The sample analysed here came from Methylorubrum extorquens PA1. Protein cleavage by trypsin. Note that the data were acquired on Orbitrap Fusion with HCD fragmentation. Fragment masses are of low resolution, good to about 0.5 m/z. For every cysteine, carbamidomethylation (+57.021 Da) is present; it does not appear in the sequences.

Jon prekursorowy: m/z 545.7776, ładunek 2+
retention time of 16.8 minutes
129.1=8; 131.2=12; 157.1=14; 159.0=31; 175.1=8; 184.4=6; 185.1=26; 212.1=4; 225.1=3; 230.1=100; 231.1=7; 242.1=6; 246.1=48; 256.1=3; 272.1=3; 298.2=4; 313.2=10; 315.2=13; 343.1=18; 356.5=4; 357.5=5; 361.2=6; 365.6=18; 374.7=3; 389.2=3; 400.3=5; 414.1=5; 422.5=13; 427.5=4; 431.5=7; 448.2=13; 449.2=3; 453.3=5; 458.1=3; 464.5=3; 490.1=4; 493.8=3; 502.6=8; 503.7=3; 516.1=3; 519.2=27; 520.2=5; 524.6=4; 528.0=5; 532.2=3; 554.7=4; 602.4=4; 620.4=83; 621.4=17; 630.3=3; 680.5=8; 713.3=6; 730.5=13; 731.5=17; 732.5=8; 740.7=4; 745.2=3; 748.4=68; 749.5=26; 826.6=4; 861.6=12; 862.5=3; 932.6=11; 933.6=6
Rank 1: SAALQTASDAR
Estimated confidence: high
Other contenders: none close
Monoisotopic mass: 1089.5415 Da
Precursor error: -0.7 ppm
Share of listed intensity explained: 72%
Backbone bonds with an ion: 9 of 10
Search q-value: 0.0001
Precursor neutral mass: 1089.541 Da
Peak identities: 175.1 = y1, 246.1 = y2, 361.2 = y3, 448.2 = y4, 519.2 = y5, 620.4 = y6, 748.4 = y7, 861.6 = y8, 932.6 = y9, 159.0 = b2, 230.1 = b3, 730.5 = b8, 157.1 = y1-H2O, 602.4 = y6-H2O, 422.5 = y8-H2O++, 212.1 = b3-H2O, 453.3 = b5-H2O, 713.3 = b8-NH3, 131.2 = a2, 315.2 = a4, 343.1 = b4 or y3-H2O, 449.2 = y4 13C, 520.2 = y5 13C, 621.4 = y6 13C, 749.5 = y7 13C, 862.5 = y8 13C, 933.6 = y9 13C